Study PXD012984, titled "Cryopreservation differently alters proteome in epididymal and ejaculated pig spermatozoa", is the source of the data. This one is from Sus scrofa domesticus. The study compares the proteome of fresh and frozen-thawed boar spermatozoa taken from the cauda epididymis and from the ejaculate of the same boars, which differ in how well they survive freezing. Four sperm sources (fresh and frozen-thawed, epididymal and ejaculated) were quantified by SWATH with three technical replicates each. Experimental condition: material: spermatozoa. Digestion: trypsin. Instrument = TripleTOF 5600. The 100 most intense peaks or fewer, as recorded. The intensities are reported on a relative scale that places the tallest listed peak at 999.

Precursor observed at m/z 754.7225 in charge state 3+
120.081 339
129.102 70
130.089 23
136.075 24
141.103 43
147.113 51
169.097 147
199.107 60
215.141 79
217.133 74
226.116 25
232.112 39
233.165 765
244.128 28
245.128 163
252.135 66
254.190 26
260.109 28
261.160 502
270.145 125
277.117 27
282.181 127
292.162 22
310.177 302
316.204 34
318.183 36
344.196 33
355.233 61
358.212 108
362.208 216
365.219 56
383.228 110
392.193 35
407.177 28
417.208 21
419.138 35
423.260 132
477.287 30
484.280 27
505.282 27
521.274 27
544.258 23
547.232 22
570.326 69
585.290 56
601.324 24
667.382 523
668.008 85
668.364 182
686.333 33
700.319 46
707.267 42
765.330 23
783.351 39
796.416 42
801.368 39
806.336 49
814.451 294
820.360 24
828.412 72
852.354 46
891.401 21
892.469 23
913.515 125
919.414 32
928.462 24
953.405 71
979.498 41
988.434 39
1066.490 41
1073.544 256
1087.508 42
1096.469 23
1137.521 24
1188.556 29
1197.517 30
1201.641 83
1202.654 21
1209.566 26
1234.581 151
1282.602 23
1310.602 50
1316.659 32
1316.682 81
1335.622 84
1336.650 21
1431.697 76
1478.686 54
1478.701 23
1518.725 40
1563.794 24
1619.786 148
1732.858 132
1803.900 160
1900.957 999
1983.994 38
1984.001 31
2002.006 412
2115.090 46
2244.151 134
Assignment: FLTPAITSDDKC(cam)VFPFIYK, probability 0.99
PTMs: carbamidomethylation on C12
Calculated mass: 2261.1442 Da
Matched intensity: 77%
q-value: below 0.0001
Peaks accounted for: 120.081 [immonium F], 129.102 [y1-18], 136.075 [immonium Y], 141.103 [internal-PA-28], 147.113 [y1], 169.097 [internal-PA], 199.107 [internal-TP], 215.141 [internal-LT], 217.133 [internal-FP-28], 232.112 [internal-C(cam)V-28], 233.165 [a2], 244.128 [internal-DK], 245.128 [internal-FP], 252.135 [internal-TPA-18], 260.109 [internal-C(cam)V], 261.160 [b2], 270.145 [internal-TPA], 282.181 [internal-PAI], 310.177 [y2], 344.196 [b3-18], 358.212 [internal-PFI], 362.208 [b3], 383.228 [internal-LTPA], 407.177 [internal-C(cam)VF], 419.138 [internal-TSDD], 423.260 [y3], 505.282 [internal-FPFI], 521.274 [internal-PFIY], 570.326 [y4], 585.290 [internal-PAITSD], 601.324 [y9(2+)], 667.382 [y5], 668.008 [y17(3+)], 814.451 [y6], 913.515 [y7], 1073.544 [y8], 1201.641 [y9], 1202.654 [y9+i], 1316.682 [y10], 1431.697 [y11], 1518.725 [y12], 1619.786 [y13], 1732.858 [y14], 1803.900 [y15], 1900.957 [y16], 1983.994 [y17-18], 2002.006 [y17], 2115.090 [y18]